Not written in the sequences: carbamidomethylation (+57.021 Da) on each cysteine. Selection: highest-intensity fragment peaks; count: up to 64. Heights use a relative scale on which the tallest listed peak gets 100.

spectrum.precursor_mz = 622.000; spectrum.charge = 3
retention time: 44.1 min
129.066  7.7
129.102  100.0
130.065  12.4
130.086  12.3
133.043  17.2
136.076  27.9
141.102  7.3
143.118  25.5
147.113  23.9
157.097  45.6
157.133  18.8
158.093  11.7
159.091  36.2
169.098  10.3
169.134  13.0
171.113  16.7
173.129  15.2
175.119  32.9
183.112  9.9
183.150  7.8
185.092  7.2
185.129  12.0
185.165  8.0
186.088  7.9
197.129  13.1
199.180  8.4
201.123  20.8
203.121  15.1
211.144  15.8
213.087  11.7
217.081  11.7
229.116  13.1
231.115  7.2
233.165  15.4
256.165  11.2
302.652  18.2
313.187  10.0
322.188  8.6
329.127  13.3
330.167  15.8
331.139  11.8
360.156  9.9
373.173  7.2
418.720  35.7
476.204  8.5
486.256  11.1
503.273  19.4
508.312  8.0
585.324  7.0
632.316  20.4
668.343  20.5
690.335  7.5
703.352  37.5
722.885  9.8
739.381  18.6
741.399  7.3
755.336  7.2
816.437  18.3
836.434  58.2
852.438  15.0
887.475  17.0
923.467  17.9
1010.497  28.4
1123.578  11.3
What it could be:
* GVVGVTDLLSSPACFTLK (99%)
PTMs: only the fixed ones
Elemental formula: C83H138N20O26S
Theoretical neutral mass: 1862.9812 Da
Intensity explained: 41%
From protein: Ran GTPase activating protein 1 (EmuJ_000100600, A0A087VY63)
Position in protein: 116-133
Organism: Echinococcus multilocularis
Neutral mass: 1862.978 Da
Fragment assignments: a2 at 129.102; y7 at 836.434; b2 at 157.097; y7^2 at 418.720; y9 at 1010.497; y1 at 147.113; y5 at 668.343; y6 at 739.381; y8 at 923.467; C(cam) immonium at 133.043; internal TDL at 330.167; internal PAC at 329.127; y1-NH3 at 130.086; y10 at 1123.578; b3 at 256.165; b4 at 313.187; y4 at 508.312; internal GVTD at 373.173

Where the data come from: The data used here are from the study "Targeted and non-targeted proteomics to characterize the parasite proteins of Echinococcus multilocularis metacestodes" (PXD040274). Organism: Echinococcus multilocularis. Sample conditions: material: metacestode vesicle tissue; method: nanoLC C18, Q Exactive, data-dependent label-free. Enzyme: trypsin. The data were collected using HCD fragmentation.